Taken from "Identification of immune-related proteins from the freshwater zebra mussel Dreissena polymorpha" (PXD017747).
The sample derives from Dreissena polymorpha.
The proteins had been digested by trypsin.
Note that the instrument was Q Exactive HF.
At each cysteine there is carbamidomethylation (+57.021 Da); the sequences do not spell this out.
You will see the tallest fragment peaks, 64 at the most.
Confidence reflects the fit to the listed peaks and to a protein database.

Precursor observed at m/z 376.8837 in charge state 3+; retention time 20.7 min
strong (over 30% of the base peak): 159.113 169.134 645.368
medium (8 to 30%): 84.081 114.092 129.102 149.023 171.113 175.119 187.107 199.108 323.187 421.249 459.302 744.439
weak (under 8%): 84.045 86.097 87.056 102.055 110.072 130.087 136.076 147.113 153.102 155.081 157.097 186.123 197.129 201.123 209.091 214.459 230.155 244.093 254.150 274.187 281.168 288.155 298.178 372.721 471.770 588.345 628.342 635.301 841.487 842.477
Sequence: SVTPVGEGKVR
Match confidence: 0.99
Mods: none
Monoisotopic mass: 1127.6299 Da
Mass error: -0.5 ppm
Share of listed intensity explained: 87%
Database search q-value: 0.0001
Protein: Uncharacterized protein (DPMN_118122, A0A9D4JN80)
Taxon: Dreissena polymorpha
Measured neutral mass: 1127.629 Da
Stretches of unproven order: S1-V2, G8-K9
Fragment ions: y1 +R = 175.119, y2 +V = 274.187, y4 +GK = 459.302, y4 2+ = 230.155, y5 +E = 588.345, y6 +G = 645.368, y6 2+ = 323.187, y7 +V = 744.439, y7 2+ = 372.721, y8 +P = 841.487, y8 2+ = 421.249, y8 3+ = 281.168, y9 2+ +T = 471.770, b2 +SV = 187.107, b3 +T = 288.155, y6-NH3 = 628.342, a2 = 159.113, int VG-CO = 129.102, int VG = 157.097, int PV-CO = 169.134, int TP-CO = 171.113, int GK = 186.123, int PV = 197.129, int TP = 199.108, int VT = 201.123, int GEG = 244.093, int PVG = 254.150, int VTP = 298.178, immonium E-H2O = 84.045, immonium K-NH3 = 84.081, immonium E = 102.055